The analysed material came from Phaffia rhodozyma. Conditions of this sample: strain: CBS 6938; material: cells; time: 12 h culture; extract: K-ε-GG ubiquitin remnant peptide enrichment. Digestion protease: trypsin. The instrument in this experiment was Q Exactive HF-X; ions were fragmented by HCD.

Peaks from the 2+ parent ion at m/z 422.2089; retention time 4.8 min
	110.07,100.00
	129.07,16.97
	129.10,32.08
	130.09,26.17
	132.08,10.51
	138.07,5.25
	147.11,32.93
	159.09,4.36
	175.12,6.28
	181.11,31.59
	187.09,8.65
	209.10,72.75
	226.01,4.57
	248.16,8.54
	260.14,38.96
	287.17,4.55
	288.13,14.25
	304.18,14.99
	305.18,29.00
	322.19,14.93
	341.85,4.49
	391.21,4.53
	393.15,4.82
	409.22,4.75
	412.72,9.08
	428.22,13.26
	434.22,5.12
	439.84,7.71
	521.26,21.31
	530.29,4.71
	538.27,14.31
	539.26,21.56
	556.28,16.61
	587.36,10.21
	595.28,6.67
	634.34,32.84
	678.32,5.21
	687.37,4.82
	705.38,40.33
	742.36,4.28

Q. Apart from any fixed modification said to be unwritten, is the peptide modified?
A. No, none to report.

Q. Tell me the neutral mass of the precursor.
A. Take the m/z, subtract 1.00728, multiply what remains by 2, and you get 842.403 Da.

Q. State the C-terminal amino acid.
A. Lysine (K).

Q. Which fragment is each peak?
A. 147.11 y1; 428.22 y4; 556.28 y5; 742.36 y6; 288.13 b2; 129.10 y1-H2O; 130.09 y1-NH3; 538.27 y5-H2O; 539.26 y5-NH3; 260.14 a2; 110.07 immonium H; 159.09 immonium W

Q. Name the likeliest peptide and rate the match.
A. TWQGSHK
How sure: 99%
Probable second peptide in the scan: HAISEGTK, charge 2, m/z 421.72; its peaks: 209.10 b2; 248.16 y2; 305.18 y3; 322.19 b3; 409.22 b4; 434.22 y4; 521.26 y5; 595.28 b6; 634.34 y6; 705.38 y7